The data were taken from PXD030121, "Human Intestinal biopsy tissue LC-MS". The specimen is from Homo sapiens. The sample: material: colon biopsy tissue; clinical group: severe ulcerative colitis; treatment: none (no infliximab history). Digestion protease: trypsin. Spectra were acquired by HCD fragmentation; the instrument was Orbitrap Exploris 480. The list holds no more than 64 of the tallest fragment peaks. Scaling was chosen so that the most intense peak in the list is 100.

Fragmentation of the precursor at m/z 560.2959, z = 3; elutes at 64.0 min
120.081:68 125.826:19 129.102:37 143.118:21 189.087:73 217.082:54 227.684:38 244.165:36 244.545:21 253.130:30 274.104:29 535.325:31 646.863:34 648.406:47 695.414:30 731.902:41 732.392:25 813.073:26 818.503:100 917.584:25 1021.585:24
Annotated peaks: 129.102 = y1-H2O, 189.087 = a2, 217.082 = b2, 244.165 = y2, 274.104 = b3, 535.325 = y4, 648.406 = y5, 731.902 = y13++, 818.503 = y7, 917.584 = y8
Match: SEGIDEMVGIIYKPK (prob. 99%)
Modified residues: none | Molecular formula: C75H123N17O24S | Share of listed intensity explained: 59% | Bonds covered: 7 of 14 | Peptide ends: one end was not made by the enzyme | Order not fixed by the main ion series: S1-E2, I4-M7, G9-I10, Y12-K13, P14-K15